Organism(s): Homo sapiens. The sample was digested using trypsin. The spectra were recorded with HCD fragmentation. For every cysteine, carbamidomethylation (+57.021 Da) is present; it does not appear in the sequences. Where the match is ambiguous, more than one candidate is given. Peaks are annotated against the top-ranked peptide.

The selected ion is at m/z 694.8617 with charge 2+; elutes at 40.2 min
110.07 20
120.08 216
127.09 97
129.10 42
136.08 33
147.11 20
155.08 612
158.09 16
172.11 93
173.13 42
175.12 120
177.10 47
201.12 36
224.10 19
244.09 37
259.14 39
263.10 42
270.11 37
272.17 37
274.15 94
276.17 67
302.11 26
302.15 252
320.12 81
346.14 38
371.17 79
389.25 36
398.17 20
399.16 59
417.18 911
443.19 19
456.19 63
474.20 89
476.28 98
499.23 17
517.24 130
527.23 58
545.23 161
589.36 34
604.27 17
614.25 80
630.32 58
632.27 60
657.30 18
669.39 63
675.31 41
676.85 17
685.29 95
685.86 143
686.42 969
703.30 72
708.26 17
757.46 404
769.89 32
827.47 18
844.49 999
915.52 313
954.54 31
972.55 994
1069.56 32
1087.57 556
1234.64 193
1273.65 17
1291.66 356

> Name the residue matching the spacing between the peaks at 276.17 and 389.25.
Gap 113.08: leucine or isoleucine (L/I), residue mass 113.08.

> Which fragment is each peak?
175.12,y1 +R
276.17,y2 +T
389.25,y3 +L
476.28,y4 +S
589.36,y5 +L
686.42,y6 +P
757.46,y7 +A
844.49,y8 +S
915.52,y9 +A
972.55,y10 +G
1087.57,y11 +D
1234.64,y12 +F
1291.66,y13 +G
155.08,b2 +PG
302.15,b3 +F
417.18,b4 +D
474.20,b5 +G
545.23,b6 +A
632.27,b7 +S
703.30,b8 +A
158.09,y1-NH3
259.14,y2-NH3
669.39,y6-NH3
954.54,y10-H2O
1069.56,y11-H2O
1273.65,y13-H2O
399.16,b4-H2O
456.19,b5-H2O
527.23,b6-H2O
614.25,b7-H2O
685.29,b8-H2O
127.09,a2
274.15,a3
517.24,a6
604.27,a7
675.31,a8
685.86,precursor-H2O++
173.13,internal-LS-CO
201.12,internal-LS
244.09,internal-DGA
263.10,internal-FD
320.12,internal-GFD
120.08,imm(F)

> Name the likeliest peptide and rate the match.
PGFDGASAPLSLTR [high, 99%]

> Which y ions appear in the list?
y1, y2, y3, y4, y5, y6, y7, y8, y9, y10, y11, y12 and y13.

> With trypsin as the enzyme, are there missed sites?
Zero.

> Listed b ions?
b2, b3, b4, b5, b6, b7 and b8.

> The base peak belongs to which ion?
m/z 844.49 is labelled y8, which refers to the last 8 residues (SAPLSLTR), charge 1+.